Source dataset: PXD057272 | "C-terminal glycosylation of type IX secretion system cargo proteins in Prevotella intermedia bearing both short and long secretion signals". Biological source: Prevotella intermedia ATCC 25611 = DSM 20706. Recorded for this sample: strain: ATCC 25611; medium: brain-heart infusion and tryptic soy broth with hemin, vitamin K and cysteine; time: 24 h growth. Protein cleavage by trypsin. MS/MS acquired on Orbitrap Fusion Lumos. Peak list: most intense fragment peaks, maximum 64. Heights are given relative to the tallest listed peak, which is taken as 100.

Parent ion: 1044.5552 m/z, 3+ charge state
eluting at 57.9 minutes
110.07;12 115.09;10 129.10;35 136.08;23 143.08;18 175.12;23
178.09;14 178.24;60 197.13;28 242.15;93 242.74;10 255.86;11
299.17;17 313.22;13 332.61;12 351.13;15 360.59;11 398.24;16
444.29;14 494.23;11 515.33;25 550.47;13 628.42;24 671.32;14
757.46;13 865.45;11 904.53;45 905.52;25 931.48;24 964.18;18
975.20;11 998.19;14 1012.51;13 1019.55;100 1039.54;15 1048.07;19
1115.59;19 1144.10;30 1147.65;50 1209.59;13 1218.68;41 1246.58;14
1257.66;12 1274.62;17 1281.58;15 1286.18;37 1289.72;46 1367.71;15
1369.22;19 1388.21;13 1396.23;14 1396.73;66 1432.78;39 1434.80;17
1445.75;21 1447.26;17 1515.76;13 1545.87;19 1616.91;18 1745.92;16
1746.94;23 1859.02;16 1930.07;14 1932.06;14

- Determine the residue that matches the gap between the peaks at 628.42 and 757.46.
  That is a gap of 129.04, so it matches glutamate (E) (residue mass 129.04).

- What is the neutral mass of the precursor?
  From (m/z − 1.00728) × 3 we get 3130.644 Da.

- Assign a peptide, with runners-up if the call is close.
  AAVVGYGNIGHYAIEALE[Methyl]AAKDFEIAGIVR, probable, 90%

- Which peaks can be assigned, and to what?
  175.12 y1 +R, 444.29 y4 +GIV, 515.33 y5 +A, 628.42 y6 +I, 757.46 y7 +E, 904.53 y8 +F, 1019.55 y9 +D, 1147.65 y10 +K, 1218.68 y11 +A, 1289.72 y12 +A, 1432.78 y13 +E[Methyl], 1545.87 y14 +L, 1616.91 y15 +A, 1745.92 y16 +E, 1859.02 y17 +I, 1930.07 y18 +A, 1115.59 y20²⁺ +HY, 1144.10 y21²⁺ +G, 1257.66 y23²⁺ +NI, 1286.18 y24²⁺ +G, 1367.71 y25²⁺ +Y, 1396.23 y26²⁺ +G, 1445.75 y27²⁺ +V, 143.08 b2 +AA, 242.15 b3 +V, 398.24 b5 +VG, 1039.54 b11, 1515.76 b15, 115.09 a2, 110.07 immonium H, 136.08 immonium Y

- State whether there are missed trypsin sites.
  Missed after K21; count 1.

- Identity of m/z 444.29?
  Ion: y4. m/z: 444.29. Corresponds to the last 4 residues (GIVR), charge 1+.

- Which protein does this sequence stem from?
  Meso-diaminopimelate D-dehydrogenase (CLI71_10825, A0A0S3UJ72), residues 6 to 35; the same sequence is also encoded elsewhere (other genes: 5).